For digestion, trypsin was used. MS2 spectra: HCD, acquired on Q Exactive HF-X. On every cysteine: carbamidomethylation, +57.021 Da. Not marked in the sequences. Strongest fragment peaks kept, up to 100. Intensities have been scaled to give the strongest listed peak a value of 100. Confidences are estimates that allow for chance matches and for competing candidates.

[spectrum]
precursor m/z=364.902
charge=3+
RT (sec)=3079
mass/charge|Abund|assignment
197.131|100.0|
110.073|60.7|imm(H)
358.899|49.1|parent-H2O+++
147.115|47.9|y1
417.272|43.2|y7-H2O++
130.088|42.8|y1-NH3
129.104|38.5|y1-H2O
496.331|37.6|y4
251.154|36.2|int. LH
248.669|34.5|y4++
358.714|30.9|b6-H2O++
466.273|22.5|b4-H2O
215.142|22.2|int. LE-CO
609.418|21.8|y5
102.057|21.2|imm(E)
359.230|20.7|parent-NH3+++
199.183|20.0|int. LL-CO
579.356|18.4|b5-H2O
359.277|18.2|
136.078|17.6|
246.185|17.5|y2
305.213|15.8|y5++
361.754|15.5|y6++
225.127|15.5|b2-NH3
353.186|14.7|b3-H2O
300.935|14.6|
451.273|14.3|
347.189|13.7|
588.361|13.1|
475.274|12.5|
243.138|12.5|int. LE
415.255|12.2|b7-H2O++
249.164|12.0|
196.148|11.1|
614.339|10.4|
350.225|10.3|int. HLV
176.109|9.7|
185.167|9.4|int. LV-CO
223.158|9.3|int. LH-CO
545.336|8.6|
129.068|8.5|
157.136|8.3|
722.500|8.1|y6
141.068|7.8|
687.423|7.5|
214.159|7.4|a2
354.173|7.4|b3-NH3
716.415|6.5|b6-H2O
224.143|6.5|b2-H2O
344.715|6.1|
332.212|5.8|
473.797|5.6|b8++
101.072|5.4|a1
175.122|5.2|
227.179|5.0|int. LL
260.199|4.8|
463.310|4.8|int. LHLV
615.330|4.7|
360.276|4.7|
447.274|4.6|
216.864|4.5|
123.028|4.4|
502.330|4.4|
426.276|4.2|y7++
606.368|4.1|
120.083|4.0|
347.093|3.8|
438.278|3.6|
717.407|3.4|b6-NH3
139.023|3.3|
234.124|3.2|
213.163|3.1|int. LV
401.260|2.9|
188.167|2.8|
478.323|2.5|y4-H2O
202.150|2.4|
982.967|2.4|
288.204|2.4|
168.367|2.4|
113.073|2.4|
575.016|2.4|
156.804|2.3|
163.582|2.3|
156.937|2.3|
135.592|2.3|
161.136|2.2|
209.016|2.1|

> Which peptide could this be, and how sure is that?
{"QLELLHLVK": "high, 99%"}

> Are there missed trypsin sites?
The peptide contains none.

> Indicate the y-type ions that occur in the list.
y1, y2, y4, y5, y6 and y7.

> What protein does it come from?
Hydrolase (CNY62_09670, A0A291KI02, Brochothrix thermosphacta), residues 270 to 278 (shared; other genes: 1).